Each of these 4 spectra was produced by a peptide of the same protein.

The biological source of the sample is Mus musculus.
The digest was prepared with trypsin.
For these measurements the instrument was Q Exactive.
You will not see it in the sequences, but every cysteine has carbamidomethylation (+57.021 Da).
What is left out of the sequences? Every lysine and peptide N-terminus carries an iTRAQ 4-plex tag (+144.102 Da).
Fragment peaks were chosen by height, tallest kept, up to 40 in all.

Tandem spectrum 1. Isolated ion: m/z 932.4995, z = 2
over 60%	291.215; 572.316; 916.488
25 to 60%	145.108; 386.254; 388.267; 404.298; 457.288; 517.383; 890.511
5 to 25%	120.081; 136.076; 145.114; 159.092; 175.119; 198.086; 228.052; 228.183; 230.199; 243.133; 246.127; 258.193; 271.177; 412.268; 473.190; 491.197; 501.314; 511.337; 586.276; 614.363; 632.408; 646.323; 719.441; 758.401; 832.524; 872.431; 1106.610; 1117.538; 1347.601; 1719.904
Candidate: LQADWNCLSDLLK [0.99]
Peak assignments: {"cleaved tag": 145.108, "W immonium": 159.092, "a1": 230.199, "b1": 258.193, "y1": 291.215, "b2": 386.254, "y2": 404.298, "b3": 457.288, "y3": 517.383, "b4": 572.316, "y4": 632.408, "y5": 719.441, "b5": 758.401, "y6": 832.524, "b6": 872.431, "b10": 1347.601}

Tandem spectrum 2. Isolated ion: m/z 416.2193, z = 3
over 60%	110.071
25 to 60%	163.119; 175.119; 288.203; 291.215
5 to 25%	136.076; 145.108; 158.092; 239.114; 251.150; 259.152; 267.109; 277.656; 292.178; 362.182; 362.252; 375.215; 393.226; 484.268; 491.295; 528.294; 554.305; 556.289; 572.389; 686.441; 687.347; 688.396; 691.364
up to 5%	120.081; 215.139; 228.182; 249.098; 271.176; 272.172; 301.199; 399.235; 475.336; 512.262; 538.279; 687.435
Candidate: FTYHHELR [0.99]
Peak assignments: {"H immonium": 110.071, "F immonium": 120.081, "Y immonium": 136.076, "cleaved tag": 145.108, "y1-NH3": 158.092, "y1": 175.119, "HE-CO internal": 239.114, "HE-H2O internal": 249.098, "HE internal": 267.109, "y2-NH3": 271.176, "y4^2": 277.656, "y2": 288.203, "b1": 292.178, "b2-H2O": 375.215, "b2": 393.226, "y3-H2O": 399.235, "a3": 528.294, "b3-H2O": 538.279, "y4": 554.305, "b3": 556.289, "y5": 691.364}

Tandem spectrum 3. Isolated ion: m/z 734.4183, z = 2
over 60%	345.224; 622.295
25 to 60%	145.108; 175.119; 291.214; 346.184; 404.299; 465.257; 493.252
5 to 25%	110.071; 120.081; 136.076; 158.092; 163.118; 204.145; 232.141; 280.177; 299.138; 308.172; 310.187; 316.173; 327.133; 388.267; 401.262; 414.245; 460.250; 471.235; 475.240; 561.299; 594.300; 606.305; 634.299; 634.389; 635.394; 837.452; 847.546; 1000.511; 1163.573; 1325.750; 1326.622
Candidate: SNFELVTELK [0.99]
Peak assignments: {"F immonium": 120.081, "cleaved tag": 145.108, "a1": 204.145, "b1": 232.141, "y1": 291.214, "b2": 346.184, "y2": 404.299, "a3": 465.257, "b3-H2O": 475.240, "b3": 493.252, "a4": 594.300, "b4": 622.295, "y4": 634.389}

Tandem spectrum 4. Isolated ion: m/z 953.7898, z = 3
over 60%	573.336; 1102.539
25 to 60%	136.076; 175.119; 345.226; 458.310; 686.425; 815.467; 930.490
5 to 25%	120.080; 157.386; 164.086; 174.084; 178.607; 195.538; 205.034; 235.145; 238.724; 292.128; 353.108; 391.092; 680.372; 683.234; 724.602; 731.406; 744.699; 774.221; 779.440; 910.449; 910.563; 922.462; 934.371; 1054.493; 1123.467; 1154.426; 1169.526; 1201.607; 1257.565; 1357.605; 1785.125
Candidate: SIIDLEDGDVVAMTSDCDVYQTLR [0.99]
Peak assignments: {"Y immonium": 136.076, "y1": 175.119, "YQ internal": 292.128, "b2": 345.226, "DCD internal": 391.092, "b3": 458.310, "b4": 573.336, "y5": 680.372, "b5": 686.425, "y6": 779.440, "b6": 815.467, "b7": 930.490, "y8": 1054.493, "b9": 1102.539, "y9": 1169.526, "b10": 1201.607, "y11": 1357.605}

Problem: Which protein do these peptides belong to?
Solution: Beta-1,3-galactosyl-O-glycosyl-glycoprotein beta-1,6-N-acetylglucosaminyltransferase 4 (Gcnt4, E9Q649).

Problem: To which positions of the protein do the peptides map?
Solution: SIIDLEDGDVVAMTSDCDVYQTLR (95-118), LQADWNCLSDLLK (204-216), SNFELVTELK (236-245), FTYHHELR (266-273).

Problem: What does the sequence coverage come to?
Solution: Out of 455 residues, 55; that is 12%.